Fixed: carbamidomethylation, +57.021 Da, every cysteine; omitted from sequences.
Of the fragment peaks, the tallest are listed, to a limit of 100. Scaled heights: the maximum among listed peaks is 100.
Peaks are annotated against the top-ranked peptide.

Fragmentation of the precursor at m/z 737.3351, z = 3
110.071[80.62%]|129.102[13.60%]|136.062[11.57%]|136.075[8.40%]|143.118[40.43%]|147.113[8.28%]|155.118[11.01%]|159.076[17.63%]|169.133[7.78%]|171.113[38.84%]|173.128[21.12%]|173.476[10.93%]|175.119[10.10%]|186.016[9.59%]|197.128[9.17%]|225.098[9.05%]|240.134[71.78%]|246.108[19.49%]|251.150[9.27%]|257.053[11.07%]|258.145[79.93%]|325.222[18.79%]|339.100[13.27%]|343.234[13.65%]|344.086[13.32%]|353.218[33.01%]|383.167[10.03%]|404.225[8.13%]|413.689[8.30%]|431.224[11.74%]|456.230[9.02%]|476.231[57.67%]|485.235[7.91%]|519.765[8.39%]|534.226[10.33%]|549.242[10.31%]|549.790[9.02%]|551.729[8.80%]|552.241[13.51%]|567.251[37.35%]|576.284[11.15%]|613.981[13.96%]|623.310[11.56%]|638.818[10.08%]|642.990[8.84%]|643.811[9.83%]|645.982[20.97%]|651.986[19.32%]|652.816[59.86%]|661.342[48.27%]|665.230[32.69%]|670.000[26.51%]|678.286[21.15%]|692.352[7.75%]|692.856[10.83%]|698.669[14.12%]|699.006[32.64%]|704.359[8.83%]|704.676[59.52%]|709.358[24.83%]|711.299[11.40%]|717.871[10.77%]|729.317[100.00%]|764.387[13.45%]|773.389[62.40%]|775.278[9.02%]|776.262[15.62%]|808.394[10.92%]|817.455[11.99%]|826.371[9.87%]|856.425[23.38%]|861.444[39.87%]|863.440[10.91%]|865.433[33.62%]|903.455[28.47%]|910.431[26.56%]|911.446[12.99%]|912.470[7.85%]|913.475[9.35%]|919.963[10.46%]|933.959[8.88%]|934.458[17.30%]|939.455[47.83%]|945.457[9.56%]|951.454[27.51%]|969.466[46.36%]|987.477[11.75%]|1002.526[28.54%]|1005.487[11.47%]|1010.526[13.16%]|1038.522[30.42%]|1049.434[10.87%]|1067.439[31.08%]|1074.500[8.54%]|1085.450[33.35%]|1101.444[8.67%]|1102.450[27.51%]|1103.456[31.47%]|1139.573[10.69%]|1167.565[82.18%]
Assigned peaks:
- immonium H, 110.071
- y2-H2O+, 159.076
- y3-H3PO4+, 246.108
- y3+, 344.086
- y4-H3PO4+, 383.167
- b7++, 413.689
- b9++, 519.765
- y6-H3PO4+, 567.251
- b11-H2O++, 643.811
- b11++, 652.816
- y6+, 665.230
- y13-H3PO4++, 692.352
- y13-H3PO4++ isotope, 692.856
- precursor-H3PO4+++, 704.676
- b12++, 709.358
- b6-H2O+, 711.299
- b6+, 729.317
- b13-H2O++, 764.387
- b13++, 773.389
- y7-H2O+, 775.278
- y7-NH3+, 776.262
- y8-H3PO4+, 808.394
- b7+, 826.371
- b15-H2O++, 856.425
- b15++, 865.433
- b16++, 933.959
- b16++ isotope, 934.458
- b8+, 939.455
- y9-H3PO4+, 945.457
- a9+, 1010.526
- b9+, 1038.522
- y10-H3PO4+, 1074.500
- a10+, 1139.573
- b10+, 1167.565
Proposed peptide: ENDRVDPLVEHLQPSHS[+79.9663]AS (confidence 55%) / ENDRVDPLVEHLQPSHSAS[+79.9663] (confidence 40%)
Same sequence; the site is what is uncertain.
Protein match: tRNA uridine(34) hydroxylase (trhO, T0C7W9) | Residues: 293-311 | Protein's organism: Alicyclobacillus acidoterrestris

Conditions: The sample comes from Alicyclobacillus acidoterrestris. The study asks how the juice-spoilage bacterium Alicyclobacillus acidoterrestris responds to acid stress at the level of protein phosphorylation. Log-phase cells were moved into medium at pH 2.0, 2.5, 3.0 or 4.0 (control) for 20 or 60 minutes and analysed by quantitative phosphoproteomics. Cells ground in liquid nitrogen, lysed in urea buffer, TCA precipitated, trypsin digested, reduced and alkylated; phosphopeptides enriched; LC-MS/MS on Q Exactive HF. Recorded for this sample: material: cells; medium: AAM medium. The digestion used trypsin. How were the spectra acquired? On Q Exactive HF, using HCD.